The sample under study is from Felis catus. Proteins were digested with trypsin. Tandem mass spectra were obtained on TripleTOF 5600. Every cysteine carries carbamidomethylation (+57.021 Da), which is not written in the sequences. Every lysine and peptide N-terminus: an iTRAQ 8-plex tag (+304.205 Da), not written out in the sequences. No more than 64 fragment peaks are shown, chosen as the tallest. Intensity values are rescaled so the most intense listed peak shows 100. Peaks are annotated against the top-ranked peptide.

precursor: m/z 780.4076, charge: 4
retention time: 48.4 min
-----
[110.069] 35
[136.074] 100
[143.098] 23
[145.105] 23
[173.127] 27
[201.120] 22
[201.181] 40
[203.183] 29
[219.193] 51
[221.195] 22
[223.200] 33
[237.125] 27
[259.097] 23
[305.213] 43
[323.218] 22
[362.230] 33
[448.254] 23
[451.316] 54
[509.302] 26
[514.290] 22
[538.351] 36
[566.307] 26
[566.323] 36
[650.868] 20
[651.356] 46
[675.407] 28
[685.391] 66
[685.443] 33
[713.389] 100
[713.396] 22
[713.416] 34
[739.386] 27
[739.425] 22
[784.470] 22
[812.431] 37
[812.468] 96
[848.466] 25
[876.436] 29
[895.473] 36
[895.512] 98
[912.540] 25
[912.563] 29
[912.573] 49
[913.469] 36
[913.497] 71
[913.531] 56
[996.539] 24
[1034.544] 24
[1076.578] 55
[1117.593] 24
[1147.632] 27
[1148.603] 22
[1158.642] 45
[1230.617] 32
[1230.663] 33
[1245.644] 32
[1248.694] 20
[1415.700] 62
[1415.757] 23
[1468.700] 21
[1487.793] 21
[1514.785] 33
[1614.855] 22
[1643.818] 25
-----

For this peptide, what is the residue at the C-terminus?
K, that is, lysine.

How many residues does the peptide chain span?
Number of residues: 23.

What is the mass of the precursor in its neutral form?
In daltons, 3117.601, from (m/z − 1.00728) × 4.

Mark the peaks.
136.074: imm. Y
895.512: b6-H2O
812.468: b5
913.497: b6
1076.578: b7
451.316: y1
912.573: y5
305.213: tag ion
566.323: b3
110.069: imm. H
1230.663: b9-H2O
362.230: b1
685.443: y3
1147.632: b8
509.302: b2
713.396: b4
784.470: a5

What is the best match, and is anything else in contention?
GFGFVTYATVEEVDAAMNARPHK
Match probability: 99%
Competing matches: none

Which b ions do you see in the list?
b1, b2, b3, b4, b5, b6, b7 and b8.

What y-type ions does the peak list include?
y1, y3 and y5.

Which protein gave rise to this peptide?
RRM domain-containing protein (HNRNPA1, A0ABI7ZTH1), residues 56 to 78 (shared; other genes: 2).